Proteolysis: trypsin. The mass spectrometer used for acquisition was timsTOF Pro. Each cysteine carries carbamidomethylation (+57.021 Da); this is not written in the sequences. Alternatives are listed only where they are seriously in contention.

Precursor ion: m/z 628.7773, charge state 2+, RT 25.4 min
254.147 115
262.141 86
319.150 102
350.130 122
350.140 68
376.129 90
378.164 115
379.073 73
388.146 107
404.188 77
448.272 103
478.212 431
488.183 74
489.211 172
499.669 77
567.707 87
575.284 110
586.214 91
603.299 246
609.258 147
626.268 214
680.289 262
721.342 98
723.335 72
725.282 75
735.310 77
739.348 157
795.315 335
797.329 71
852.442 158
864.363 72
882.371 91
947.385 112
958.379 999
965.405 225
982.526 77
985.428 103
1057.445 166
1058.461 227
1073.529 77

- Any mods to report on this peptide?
  Modifications to report: none.

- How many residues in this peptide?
  The peptide is 11 residues long.

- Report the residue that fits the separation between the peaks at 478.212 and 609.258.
  Between the peaks lies a gap of 131.046, matching methionine (M), for which the residue mass is 131.040.

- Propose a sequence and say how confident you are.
  AQVYDAMSEDK 0.99

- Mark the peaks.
  - y8, 958.379
- y4, 478.212
- y7, 795.315
- y6, 680.289
- y9, 1057.445
- y5, 609.258
- internal-YDA, 350.130
- internal-VYD, 378.164
- y2, 262.141

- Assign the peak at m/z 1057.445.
  Ion y9 is the peak at m/z 1057.445: the last 9 residues (VYDAMSEDK), charge 1+.